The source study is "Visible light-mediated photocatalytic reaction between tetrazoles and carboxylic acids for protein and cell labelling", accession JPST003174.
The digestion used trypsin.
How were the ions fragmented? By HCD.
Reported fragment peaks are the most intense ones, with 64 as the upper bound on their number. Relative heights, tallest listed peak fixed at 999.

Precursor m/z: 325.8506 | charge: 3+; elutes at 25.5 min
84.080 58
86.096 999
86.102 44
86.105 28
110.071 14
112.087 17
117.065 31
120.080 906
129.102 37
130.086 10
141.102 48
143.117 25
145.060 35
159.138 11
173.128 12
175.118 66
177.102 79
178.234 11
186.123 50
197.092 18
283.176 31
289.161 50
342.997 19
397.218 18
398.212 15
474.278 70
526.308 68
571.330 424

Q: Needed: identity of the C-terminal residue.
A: Arginine (R).

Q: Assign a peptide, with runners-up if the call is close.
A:
- ISGFPK[+57.0215]NR [very likely, 90%]

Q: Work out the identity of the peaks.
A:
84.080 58 n/a
86.096 999 imm(L/I)
86.102 44 n/a
86.105 28 n/a
110.071 14 n/a
112.087 17 imm(R-17)
117.065 31 internal-SG-28
120.080 906 imm(F)
129.102 37 n/a
130.086 10 n/a
141.102 48 n/a
143.117 25 n/a
145.060 35 internal-SG
159.138 11 n/a
173.128 12 a2
175.118 66 y1
177.102 79 n/a
178.234 11 n/a
186.123 50 n/a
197.092 18 n/a
283.176 31 internal-PK[+57.0215]
289.161 50 y2
342.997 19 n/a
397.218 18 internal-PK[+57.0215]N
398.212 15 n/a
474.278 70 y3
526.308 68 n/a
571.330 424 y4